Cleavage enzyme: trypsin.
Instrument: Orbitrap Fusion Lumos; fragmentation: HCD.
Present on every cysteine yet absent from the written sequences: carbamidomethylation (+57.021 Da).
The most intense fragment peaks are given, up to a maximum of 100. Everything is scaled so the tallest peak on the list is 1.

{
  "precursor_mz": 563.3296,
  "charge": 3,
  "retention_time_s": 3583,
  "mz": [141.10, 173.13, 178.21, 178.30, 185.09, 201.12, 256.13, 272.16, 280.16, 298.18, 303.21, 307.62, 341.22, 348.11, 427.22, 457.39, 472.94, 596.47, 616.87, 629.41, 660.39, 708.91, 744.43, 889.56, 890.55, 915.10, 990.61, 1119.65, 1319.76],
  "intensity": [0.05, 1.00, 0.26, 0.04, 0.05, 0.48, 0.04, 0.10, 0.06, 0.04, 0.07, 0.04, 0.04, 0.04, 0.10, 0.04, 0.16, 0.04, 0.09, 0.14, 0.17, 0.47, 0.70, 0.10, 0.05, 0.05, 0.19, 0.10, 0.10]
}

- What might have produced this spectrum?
  TVAPSLETFLNVIRK (99%)

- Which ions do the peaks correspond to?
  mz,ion
173.13,a2
744.43,y13 2+
201.12,b2
708.91,y12 2+
990.61,y8
660.39,y11 2+
472.94,y12 3+
629.41,y5
1119.65,y9
272.16,b3
889.56,y7
427.22,PSLE internal
1319.76,y11
616.87,y10 2+
303.21,y2
280.16,PSL-H2O internal
185.09,PS internal
298.18,PSL internal
256.13,APS internal